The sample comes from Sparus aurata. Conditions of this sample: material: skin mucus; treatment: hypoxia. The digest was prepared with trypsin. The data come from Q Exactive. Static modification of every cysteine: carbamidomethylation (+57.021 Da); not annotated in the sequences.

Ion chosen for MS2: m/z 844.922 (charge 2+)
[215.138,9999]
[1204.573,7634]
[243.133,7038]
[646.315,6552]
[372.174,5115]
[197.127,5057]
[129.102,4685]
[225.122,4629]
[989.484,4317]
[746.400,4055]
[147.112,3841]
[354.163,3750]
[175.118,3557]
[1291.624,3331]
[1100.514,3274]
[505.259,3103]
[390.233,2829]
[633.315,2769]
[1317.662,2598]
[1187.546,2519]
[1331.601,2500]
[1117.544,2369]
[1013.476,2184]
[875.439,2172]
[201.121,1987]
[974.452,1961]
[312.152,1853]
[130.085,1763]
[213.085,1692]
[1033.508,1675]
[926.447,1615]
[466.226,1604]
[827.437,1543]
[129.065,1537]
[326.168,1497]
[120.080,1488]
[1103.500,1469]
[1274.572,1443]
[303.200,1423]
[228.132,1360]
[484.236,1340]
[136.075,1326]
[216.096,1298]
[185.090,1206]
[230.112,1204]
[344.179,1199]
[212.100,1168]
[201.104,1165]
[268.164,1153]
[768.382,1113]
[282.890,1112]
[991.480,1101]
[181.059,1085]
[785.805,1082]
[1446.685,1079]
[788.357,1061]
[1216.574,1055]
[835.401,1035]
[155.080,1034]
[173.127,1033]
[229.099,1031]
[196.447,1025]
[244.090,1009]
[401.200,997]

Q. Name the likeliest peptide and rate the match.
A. ELELSQNELQDSGVK
Chance of being right: 99%

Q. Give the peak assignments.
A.
y1-18: 129.102
y1-17: 130.085
y1: 147.112
LS-28 internal: 173.127
LS internal: 201.121
a2: 215.138
SQ internal: 216.096
b2-18: 225.122
b2: 243.133
NE internal: 244.090
y3: 303.200
a3: 344.179
b3-18: 354.163
b3: 372.174
y4: 390.233
y5: 505.259
y6: 633.315
y7: 746.400
y8: 875.439
y9: 989.484
y10-17: 1100.514
y10: 1117.544
y11-17: 1187.546
y11: 1204.573
y12: 1317.662

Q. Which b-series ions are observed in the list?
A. b2 and b3.

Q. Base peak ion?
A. m/z 215.138: a2, the first 2 residues (EL), charge 1+, minus CO.

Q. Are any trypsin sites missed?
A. No missed sites.

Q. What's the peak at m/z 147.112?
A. m/z 147.112: y1, the last residue (K), charge 1+.